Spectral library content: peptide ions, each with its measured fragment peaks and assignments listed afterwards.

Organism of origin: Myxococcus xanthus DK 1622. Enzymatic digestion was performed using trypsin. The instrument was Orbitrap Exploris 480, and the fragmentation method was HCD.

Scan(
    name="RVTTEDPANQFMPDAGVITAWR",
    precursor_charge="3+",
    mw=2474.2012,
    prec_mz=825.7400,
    peak_mz=[262.119, 276.134, 283.140, 284.122, 341.146, 357.225, 361.200, 390.178, 394.170, 400.200, 411.198, 412.217, 432.234, 435.720, 440.215, 470.232, 492.741, 501.253, 533.282, 543.291, 547.766, 548.258, 556.770, 587.318, 599.281, 607.795, 608.810, 616.311, 621.302, 621.792, 630.305, 639.339, 639.833, 640.325, 646.367, 687.317, 695.828, 702.341, 740.338, 745.436, 799.401, 802.457, 842.439, 870.432, 873.493, 910.452, 945.506, 956.465, 957.454, 984.473, 988.521, 1067.562, 1074.523, 1085.574, 1112.533, 1216.613, 1231.618, 1232.608, 1242.576, 1259.599, 1362.652, 1363.671, 1373.624, 1390.642],
    intensity=[2, 2, 5, 4, 2, 2, 2, 2, 3, 8, 6, 3, 3, 4, 4, 2, 9, 6, 7, 24, 2, 6, 41, 5, 2, 5, 7, 2, 2, 5, 23, 2, 3, 2, 14, 2, 3, 33, 4, 4, 2, 14, 2, 17, 15, 3, 3, 2, 2, 11, 7, 2, 2, 100, 20, 19, 2, 2, 2, 15, 4, 12, 2, 20],
    ann=["", "internal QF", "internal PAN", "internal DPA", "internal PDAG", "b3", "y2", "internal NQF", "", "b7²⁺", "internal PANQ", "", "y3", "b8²⁺", "internal PDAGV", "", "b9²⁺", "", "y4", "y10²⁺", "b10-H2O²⁺", "b10-NH3²⁺", "b10²⁺", "b5", "", "", "y11²⁺", "", "b11-H2O²⁺", "b11-NH3²⁺", "b11²⁺", "", "", "", "y5", "b12-NH3²⁺", "b12²⁺", "b6", "", "y6", "b7", "y7", "a8", "b8", "y8", "", "", "", "", "b9", "y9", "y10-H2O", "", "y10", "b10", "y11", "", "", "b11-NH3", "b11", "a12", "y12", "b12-NH3", "b12"]
)
Estimated confidence: secure, 99%

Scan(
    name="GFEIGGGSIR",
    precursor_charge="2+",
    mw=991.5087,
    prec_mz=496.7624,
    peak_mz=[264.649, 267.117, 273.653, 277.117, 283.142, 288.203, 306.145, 311.137, 312.178, 326.181, 330.194, 334.140, 339.165, 344.194, 354.179, 360.194, 365.184, 372.186, 375.245, 376.708, 383.190, 390.209, 391.162, 417.251, 419.232, 427.206, 432.257, 434.891, 443.234, 461.241, 472.247, 487.756, 489.278, 516.315, 528.290, 529.276, 546.300, 556.245, 630.327, 642.354, 655.318, 659.384, 663.386, 697.304, 742.348, 770.417, 779.405, 788.426, 791.441, 841.417, 942.468],
    intensity=[1, 1, 3, 2, 1, 2, 1, 2, 8, 1, 2, 26, 1, 1, 1, 1, 1, 1, 2, 1, 5, 1, 1, 3, 1, 1, 6, 1, 1, 1, 1, 4, 15, 3, 1, 3, 100, 2, 1, 1, 1, 47, 4, 1, 3, 4, 2, 24, 2, 2, 2],
    ann=["y6-H2O²⁺", "", "y6²⁺", "internal FE", "", "y2", "a3", "", "", "", "y7²⁺", "b3", "", "", "", "", "", "", "", "", "", "", "", "", "", "", "y4", "", "", "", "y5-NH3", "precursor-H2O²⁺", "y5", "", "y6-H2O", "y6-NH3", "y6", "", "", "y7-NH3", "", "y7", "", "", "", "y8-H2O", "", "y8", "", "", ""]
)
Estimated confidence: secure, 99%